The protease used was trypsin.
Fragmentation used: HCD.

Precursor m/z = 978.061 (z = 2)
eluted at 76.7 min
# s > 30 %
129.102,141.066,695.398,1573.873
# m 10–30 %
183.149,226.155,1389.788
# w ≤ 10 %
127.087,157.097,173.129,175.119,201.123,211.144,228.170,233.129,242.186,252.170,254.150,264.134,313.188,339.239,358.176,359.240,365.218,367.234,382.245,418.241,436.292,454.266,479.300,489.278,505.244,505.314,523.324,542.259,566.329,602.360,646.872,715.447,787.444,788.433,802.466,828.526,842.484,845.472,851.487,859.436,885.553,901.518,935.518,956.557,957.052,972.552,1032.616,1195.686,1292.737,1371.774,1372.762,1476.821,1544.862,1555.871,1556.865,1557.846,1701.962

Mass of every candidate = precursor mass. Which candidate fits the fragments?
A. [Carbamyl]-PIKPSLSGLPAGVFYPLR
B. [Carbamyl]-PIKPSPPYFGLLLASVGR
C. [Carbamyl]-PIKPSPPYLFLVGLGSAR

Final answer: B, [Carbamyl]-PIKPSPPYFGLLLASVGR. b and y ions with a match: 13 for A, 23 for B and 17 for C.

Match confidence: very strong, 99%
Assignments: 129.10 internal-VG-CO; 141.07 b1; 157.10 internal-VG; 175.12 y1; 226.16 a2; 242.19 internal-IK; 254.15 b2; 313.19 internal-KPS; 339.24 internal-IKP; 358.18 internal-PPY; 365.22 b3-NH3; 382.25 b3; 418.24 y4; 479.30 b4; 489.28 y5; 505.24 internal-PPYF; 542.26 internal-PSPPY; 566.33 b5; 602.36 y6; 646.87 y12++; 695.40 y13++; 715.45 y7; 787.44 y15++; 828.53 y8; 842.48 y16-H2O++; 851.49 y16++; 885.55 y9; 1032.62 y10; 1195.69 y11; 1292.74 y12; 1371.77 y13-H2O; 1372.76 y13-NH3; 1389.79 y13; 1476.82 y14; 1555.87 y15-H2O; 1556.87 y15-H2O isotope; 1573.87 y15; 1701.96 y16